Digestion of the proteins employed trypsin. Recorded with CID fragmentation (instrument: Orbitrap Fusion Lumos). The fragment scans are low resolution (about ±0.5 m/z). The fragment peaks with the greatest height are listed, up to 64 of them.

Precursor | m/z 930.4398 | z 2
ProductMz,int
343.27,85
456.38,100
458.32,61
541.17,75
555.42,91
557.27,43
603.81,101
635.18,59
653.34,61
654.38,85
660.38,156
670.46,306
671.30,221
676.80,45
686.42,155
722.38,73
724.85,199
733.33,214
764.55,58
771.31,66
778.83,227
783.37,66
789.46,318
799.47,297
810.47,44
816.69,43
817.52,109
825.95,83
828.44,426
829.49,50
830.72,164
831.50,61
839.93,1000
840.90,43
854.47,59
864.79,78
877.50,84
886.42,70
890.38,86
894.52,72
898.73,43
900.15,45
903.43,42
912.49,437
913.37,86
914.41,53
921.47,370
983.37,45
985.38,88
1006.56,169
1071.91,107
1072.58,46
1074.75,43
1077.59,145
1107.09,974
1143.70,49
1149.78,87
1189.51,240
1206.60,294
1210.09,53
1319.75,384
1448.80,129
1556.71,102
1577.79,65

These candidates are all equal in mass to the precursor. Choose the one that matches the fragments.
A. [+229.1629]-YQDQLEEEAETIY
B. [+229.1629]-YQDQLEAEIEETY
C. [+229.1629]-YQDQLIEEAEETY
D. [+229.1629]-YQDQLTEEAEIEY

B. In terms of matched b and y ions, the counts are 6 for A, 13 for B, 7 for C and 4 for D.

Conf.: 99%
Peaks accounted for: 541.17: y4, 654.38: y5, 783.37: y6, 854.47: y7, 983.37: y8, 764.55: b4, 877.50: b5, 1006.56: b6, 1077.59: b7, 1206.60: b8, 1319.75: b9, 1448.80: b10, 1577.79: b11, 1189.51: b8-17, 921.47: prec-18^2+